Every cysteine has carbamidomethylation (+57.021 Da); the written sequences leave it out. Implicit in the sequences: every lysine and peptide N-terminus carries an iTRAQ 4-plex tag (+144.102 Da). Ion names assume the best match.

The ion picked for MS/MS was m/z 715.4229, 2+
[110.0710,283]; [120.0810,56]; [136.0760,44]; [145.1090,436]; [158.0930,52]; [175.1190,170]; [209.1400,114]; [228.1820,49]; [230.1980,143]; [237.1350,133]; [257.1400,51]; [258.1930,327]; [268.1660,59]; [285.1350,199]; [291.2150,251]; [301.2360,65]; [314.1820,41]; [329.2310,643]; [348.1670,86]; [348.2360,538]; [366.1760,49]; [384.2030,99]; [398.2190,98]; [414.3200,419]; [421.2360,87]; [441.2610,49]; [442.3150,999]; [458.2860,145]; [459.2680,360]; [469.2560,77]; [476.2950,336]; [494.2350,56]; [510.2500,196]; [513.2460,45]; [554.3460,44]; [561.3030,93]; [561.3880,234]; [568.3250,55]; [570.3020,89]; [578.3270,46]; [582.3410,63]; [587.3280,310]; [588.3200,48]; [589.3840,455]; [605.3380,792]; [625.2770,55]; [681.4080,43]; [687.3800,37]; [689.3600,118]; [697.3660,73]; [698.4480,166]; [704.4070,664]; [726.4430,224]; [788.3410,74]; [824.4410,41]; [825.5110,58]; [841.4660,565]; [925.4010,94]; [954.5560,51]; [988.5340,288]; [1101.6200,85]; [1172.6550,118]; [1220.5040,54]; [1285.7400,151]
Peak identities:
442.3150,b3
605.3380,y4
704.4070,y5
329.2310,b2
841.4660,y6
348.2360,y2
589.3840,b4
145.1090,tag ion
414.3200,a3
459.2680,y3-17
476.2950,y3
258.1930,b1
587.3280,y4-18
988.5340,y7
110.0710,imm H
291.2150,y1
561.3880,a4
726.4430,b5
285.1350,int FH
698.4480,a5
458.2860,y3-18
230.1980,a1
237.1350,int HV
1172.6550,y9
209.1400,int HV-28
384.2030,int FHV
398.2190,int LFH
421.2360,y6(2+)
348.1670,int HVE-18
1101.6200,y8
469.2560,int ALFH
301.2360,a2
825.5110,b6
494.2350,int HVEQ
120.0810,imm F
257.1400,int FH-28
954.5560,b7
366.1760,int HVE
513.2460,int FHVE
824.4410,y6-17
687.3800,y5-17
Ranked matches:
1. LALFHVEQGK	0.99
Modifications: only the fixed ones
Calculated mass: 1428.8333 Da
Matched intensity: 85%
Bond coverage: 9 of 9
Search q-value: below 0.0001
Organism: Mus musculus
Neutral mass: 1428.831 Da
Stretches of unproven order: none

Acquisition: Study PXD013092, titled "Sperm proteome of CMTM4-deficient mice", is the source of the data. Species sampled: Mus musculus. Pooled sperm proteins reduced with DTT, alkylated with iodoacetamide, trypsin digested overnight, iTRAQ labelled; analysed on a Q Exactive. Experimental condition: material: sperm; itraq mix: Cmtm4 knockout and wild type. Digest: trypsin. MS instrument: Q Exactive.